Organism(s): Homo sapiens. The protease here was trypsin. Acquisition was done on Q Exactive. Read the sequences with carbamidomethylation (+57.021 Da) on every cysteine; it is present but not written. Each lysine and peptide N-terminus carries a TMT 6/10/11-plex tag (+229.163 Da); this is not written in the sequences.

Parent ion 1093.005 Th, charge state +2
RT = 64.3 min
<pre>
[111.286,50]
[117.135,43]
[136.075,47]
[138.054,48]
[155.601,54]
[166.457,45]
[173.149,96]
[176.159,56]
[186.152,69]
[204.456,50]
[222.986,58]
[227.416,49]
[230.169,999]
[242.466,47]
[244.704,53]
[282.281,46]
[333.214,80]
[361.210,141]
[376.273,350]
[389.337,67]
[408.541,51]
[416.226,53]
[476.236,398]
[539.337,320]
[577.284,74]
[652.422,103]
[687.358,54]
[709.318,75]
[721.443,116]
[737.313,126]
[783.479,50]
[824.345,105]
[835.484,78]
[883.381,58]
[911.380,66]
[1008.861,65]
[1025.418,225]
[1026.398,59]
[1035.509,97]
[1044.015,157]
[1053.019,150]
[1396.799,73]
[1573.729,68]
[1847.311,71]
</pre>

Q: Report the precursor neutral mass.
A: Applying (m/z − 1.00728) × 2 yields 2183.995 Da.

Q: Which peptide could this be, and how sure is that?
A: {"MDTCSSNLNNS[+79.9663]IYK": "confident"}

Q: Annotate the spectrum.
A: 136.075 imm Y | 230.169 whole tag | 333.214 a1 | 361.210 b1 | 376.273 y1 | 476.236 b2 | 539.337 y2 | 577.284 b3 | 652.422 y3 | 709.318 a4 | 721.443 y4-H3PO4 | 737.313 b4 | 824.345 b5 | 835.484 y5-H3PO4 | 883.381 a6 | 911.380 b6 | 1025.418 b7 | 1044.015 p-H3PO4 2+

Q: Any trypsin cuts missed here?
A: It has none.

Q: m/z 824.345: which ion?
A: m/z 824.345: b5, the first 5 residues (MDTCS), charge 1+.

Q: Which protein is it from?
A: Proteinase-activated receptor 1 (F2R, P25116), residues 408 to 421.